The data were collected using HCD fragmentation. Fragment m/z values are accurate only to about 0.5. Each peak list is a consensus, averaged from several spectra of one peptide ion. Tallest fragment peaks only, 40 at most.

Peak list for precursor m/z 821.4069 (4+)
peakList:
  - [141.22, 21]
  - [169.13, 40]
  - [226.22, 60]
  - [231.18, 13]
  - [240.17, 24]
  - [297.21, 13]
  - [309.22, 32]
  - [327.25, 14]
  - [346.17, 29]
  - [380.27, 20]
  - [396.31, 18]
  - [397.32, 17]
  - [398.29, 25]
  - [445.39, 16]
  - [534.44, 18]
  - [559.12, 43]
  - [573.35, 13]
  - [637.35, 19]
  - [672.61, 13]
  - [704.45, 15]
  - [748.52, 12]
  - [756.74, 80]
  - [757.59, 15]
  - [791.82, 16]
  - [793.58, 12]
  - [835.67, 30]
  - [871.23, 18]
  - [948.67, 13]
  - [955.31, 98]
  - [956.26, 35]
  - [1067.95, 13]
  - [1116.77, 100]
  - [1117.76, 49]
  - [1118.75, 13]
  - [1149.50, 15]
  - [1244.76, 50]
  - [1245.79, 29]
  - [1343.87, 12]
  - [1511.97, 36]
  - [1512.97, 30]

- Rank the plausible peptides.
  {"TEDVQMNDSEPQPAASAPAVGAPALSTLHHLK": 0.99}

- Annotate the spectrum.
  b(2): 231.18
b(3): 346.17
y(3)-NH3: 380.27
y(3): 397.32
b(4): 445.39
y(4): 534.44
y(10)^2: 559.12
b(5): 573.35
y(20)^3: 637.35
y(13)^2: 672.61
b(6): 704.45
y(6): 748.52
y(15)^2: 756.74
y(16)^2: 791.82
y(7) or y(17)^2: 835.67
y(18)^2: 871.23
y(8): 948.67
y(20)^2: 955.31
y(22)^2: 1067.95
y(10): 1116.77
y(10) M+1: 1117.76
b(10): 1149.50
y(12): 1244.76
y(12) M+1: 1245.79
y(13): 1343.87
y(15): 1511.97
y(15) M+1: 1512.97